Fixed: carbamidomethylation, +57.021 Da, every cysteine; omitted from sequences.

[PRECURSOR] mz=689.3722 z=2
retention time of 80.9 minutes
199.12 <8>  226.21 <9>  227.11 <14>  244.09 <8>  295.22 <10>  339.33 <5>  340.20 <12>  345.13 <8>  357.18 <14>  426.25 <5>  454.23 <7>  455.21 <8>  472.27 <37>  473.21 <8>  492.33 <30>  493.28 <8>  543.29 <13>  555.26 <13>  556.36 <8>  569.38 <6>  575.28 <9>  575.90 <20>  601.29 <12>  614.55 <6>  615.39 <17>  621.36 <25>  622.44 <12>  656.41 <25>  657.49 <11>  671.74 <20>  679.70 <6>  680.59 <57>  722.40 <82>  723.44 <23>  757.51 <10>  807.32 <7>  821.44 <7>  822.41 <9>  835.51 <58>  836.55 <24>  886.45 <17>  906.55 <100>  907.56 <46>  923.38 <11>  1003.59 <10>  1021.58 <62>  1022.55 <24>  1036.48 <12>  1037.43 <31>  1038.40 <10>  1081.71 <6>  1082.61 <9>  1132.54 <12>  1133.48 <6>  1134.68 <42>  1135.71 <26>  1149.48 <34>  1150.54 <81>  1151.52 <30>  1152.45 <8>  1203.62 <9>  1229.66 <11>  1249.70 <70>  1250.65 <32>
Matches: {"KDIDALTEFVAR": 0.99}
PTMs: none
Chemical formula: C61H100N16O20
Calculated monoisotopic mass: 1376.7300 Da
Error: -0.1 ppm
Intensity explained: 70%
Backbone bonds with an ion: 11 of 11
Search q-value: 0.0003
From protein: Aspartate--tRNA(Asp/Asn) ligase (aspS, A0A7V9Z3Y5)
Residues: 338-349
Protein's organism: Thermaerobacillus caldiproteolyticus
Neutral mass: 1376.730 Da
Stretches of unproven order: none
Matched peaks: b2-H2O 226.21 | b2-NH3 227.11 | b2 244.09 | b3-H2O 339.33 | b3-NH3 340.20 | y3 345.13 | b3 357.18 | b4-H2O 454.23 | b4-NH3 455.21 | b4 472.27 | b4 iso1 473.21 | y4 492.33 | y4 iso1 493.28 | b5 543.29 | y5 621.36 | y5 iso1 622.44 | b6 656.41 | b6 iso1 657.49 | prec-H2O^2+ 680.59 | y6 722.40 | y6 iso1 723.44 | b7 757.51 | y7 835.51 | y7 iso1 836.55 | b8 886.45 | y8 906.55 | y8 iso1 907.56 | y9-H2O 1003.59 | y9 1021.58 | y9 iso1 1022.55 | b10 1132.54 | b10 iso1 1133.48 | y10 1134.68 | y10 iso1 1135.71 | b11 1203.62 | y11 1249.70 | y11 iso1 1250.65

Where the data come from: This sample is of Thermaerobacillus caldiproteolyticus origin. The sample: strain: 1A02591; material: culture supernatant (secretome); medium: casein medium (0.3% casein, 0.2% yeast extract, artificial seawater, pH 7.5); time: 12 h growth at 55°C; extract: TCA/acetone precipitated proteins, trypsin digest; genome: JAEILW000000000. Proteolysis: trypsin. Fragmentation: CID; instrument: LTQ Orbitrap Elite. Fragment m/z values are accurate only to about 0.5.